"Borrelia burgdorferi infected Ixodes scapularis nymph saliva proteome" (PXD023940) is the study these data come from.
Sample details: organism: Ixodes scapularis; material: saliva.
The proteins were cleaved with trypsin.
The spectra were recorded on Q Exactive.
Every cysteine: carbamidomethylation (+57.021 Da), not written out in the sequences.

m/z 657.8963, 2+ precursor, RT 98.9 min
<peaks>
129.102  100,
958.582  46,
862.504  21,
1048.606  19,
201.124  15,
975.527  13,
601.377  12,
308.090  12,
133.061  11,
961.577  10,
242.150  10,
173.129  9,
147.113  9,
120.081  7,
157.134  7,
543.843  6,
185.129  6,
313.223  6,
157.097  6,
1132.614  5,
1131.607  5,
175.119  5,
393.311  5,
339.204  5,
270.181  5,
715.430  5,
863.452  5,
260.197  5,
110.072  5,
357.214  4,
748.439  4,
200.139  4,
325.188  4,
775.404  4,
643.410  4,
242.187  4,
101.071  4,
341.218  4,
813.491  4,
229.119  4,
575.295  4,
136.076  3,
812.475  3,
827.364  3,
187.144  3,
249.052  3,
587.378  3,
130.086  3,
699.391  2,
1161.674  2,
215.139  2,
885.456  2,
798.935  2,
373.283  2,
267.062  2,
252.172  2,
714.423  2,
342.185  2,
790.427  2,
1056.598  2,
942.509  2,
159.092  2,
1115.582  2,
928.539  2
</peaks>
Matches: {"N[Deamidated]LKPLFPMLLK": "confident, 99%"}
Modified residues: deamidation on N1; Cleavages seen: 7 of 10
Fragment assignments: 129.102: y1-H2O; 958.582: y8; 201.124: a2; 601.377: y5; 147.113: y1; 120.081: immonium F; 543.843: y9^2+; 339.204: b3-H2O; 260.197: y2; 357.214: b3; 748.439: y6; 242.187: y2-H2O; 229.119: b2; 130.086: y1-NH3; 699.391: internal-PLFPML; 373.283: y3; 714.423: b6; 342.185: internal-PML; 942.509: b8